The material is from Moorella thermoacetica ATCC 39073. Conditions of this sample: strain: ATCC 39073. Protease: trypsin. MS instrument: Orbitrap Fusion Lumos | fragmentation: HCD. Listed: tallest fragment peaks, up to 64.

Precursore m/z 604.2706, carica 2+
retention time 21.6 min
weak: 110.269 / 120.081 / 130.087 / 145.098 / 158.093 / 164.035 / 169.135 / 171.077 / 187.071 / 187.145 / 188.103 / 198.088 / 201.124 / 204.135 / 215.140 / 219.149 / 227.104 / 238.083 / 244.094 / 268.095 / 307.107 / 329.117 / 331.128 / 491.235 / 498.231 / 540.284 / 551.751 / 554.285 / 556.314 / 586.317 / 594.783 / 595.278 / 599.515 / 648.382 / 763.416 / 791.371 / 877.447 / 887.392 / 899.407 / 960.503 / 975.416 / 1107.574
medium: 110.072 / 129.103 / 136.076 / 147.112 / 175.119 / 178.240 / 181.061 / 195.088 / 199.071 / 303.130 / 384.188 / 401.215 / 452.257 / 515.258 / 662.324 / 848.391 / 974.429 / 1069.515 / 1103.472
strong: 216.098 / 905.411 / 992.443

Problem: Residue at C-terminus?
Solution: R, that is, arginine.

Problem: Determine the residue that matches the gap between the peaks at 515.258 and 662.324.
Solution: Measured gap 147.066 versus residue mass 147.068: a match to phenylalanine (F).

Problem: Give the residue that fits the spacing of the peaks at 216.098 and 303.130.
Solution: Gap of 87.032 observed, consistent with residue mass 87.032 for serine (S).

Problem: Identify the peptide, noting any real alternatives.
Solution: SQSGGEFNPER - 0.99

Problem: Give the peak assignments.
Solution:
* 120.081 = imm. F
* 158.093 = y1-NH3
* 175.119 = y1
* 187.071 = int. GE
* 188.103 = a2
* 198.088 = b2-H2O
* 199.071 = b2-NH3
* 216.098 = b2
* 227.104 = int. PE
* 244.094 = int. GGE
* 303.130 = b3
* 331.128 = int. SGGE
* 384.188 = y3-NH3
* 401.215 = y3
* 498.231 = y4-NH3
* 515.258 = y4
* 551.751 = y10-H2O 2+
* 662.324 = y5
* 791.371 = y6
* 848.391 = y7
* 905.411 = y8
* 974.429 = y9-H2O
* 975.416 = y9-NH3
* 992.443 = y9
* 1103.472 = y10-NH3

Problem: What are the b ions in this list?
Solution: b2 and b3.

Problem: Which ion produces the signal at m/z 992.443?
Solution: The signal at m/z 992.443 is annotated y9: the last 9 residues (SGGEFNPER), charge 1+.

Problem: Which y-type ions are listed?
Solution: y1, y3, y4, y5, y6, y7, y8 and y9.

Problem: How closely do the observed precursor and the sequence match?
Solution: Expected m/z 604.2705; deviation +0.1 ppm.